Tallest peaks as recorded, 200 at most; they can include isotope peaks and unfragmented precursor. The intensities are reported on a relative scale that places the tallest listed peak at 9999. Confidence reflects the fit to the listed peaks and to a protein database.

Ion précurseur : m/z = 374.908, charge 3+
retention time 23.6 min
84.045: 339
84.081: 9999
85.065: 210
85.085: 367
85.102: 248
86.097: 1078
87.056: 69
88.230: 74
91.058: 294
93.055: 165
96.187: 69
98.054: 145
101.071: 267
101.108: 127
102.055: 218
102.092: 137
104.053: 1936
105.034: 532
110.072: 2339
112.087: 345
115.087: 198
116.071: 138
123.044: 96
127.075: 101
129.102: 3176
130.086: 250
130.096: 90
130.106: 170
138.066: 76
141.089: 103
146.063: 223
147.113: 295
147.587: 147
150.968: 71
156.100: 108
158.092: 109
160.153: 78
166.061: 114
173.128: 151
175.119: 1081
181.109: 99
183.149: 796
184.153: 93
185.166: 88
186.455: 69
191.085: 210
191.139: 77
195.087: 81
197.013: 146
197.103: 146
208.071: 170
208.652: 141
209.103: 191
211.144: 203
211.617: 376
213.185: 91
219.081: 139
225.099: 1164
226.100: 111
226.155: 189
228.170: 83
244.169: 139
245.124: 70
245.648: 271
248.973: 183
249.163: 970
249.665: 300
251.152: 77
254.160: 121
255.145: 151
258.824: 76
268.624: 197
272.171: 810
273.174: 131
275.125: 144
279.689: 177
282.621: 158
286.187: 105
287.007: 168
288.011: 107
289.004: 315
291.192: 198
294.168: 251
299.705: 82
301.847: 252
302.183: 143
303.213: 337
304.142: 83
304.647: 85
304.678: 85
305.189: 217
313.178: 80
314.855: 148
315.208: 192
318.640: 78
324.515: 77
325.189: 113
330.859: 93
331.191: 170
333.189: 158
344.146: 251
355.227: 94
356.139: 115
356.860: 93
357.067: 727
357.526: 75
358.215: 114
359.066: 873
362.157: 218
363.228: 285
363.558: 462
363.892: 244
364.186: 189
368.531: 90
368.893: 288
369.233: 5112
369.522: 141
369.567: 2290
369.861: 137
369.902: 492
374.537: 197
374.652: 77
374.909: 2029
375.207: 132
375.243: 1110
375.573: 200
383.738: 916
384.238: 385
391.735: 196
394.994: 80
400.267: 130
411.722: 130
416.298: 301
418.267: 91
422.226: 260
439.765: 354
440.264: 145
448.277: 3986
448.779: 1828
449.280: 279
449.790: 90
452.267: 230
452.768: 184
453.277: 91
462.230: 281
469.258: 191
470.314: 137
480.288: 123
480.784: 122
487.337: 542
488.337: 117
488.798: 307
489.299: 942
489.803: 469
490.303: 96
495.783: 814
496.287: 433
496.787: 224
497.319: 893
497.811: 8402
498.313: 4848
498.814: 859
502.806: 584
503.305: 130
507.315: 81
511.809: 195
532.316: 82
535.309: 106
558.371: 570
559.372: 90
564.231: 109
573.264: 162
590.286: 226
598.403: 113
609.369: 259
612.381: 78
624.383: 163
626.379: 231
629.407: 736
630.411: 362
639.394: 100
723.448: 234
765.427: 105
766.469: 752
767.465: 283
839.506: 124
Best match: KVIREPKPR
Certainty: very high
Alternatives: none found
Modifications: none
Formula: C50H91N17O12
Calculated monoisotopic mass: 1121.7033 Da
Matched intensity: 59%
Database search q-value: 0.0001
Residues the ladder does not order: R4-E5
Marked peaks: 84.081 [immonium K-NH3] | 497.811 [y8++] | 369.233 [p-NH3+++] | 498.313 [y8++ isotope] | 448.277 [y7++] | 369.567 [p-NH3+++ isotope] | 374.909 [p+++] | 448.779 [y7++ isotope] | 375.243 [p+++ isotope] | 175.119 [y1] | 86.097 [immonium L/I] | 249.163 [y4++] | 489.299 [y8-NH3++] | 497.319 [y4] | 498.814 [y8++ 2nd isotope] | 272.171 [y2] | 369.902 [p-NH3+++ 2nd isotope] | 489.803 [y8-NH3++ isotope] | 496.287 [internal IREP] | 85.085 [immonium K-NH3 isotope] | 439.765 [y7-NH3++] | 112.087 [immonium R-NH3] | 84.045 [immonium E-H2O] | 249.665 [y4++ isotope] | 449.280 [y7++ 2nd isotope] | 609.369 [b5-NH3] | 723.448 [b6] | 102.055 [immonium E] | 305.189 [b5-NH3++] | 211.144 [b2-NH3] | 391.735 [y6++] | 255.145 [y2-NH3] | 440.264 [y7-NH3++ isotope] | 273.174 [y2 isotope] | 400.267 [y3] | 101.108 [a1] | 480.288 [y4-NH3] | 254.160 [y2-H2O] | 158.092 [y1-NH3] | 490.303 [y8-NH3++ 2nd isotope] | 304.678 [y5-H2O++] | 228.170 [b2]
Likely also present: RHQLQEASR [z=3] - 294.168 [b2] | 333.189 [y3] | 422.226 [b3] | 462.230 [y4] | 535.309 [b4] | 590.286 [y5]

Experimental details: Species in the dataset: Homo sapiens and Mus musculus. Proteins were digested with trypsin. Measurements were performed with Q Exactive as the instrument.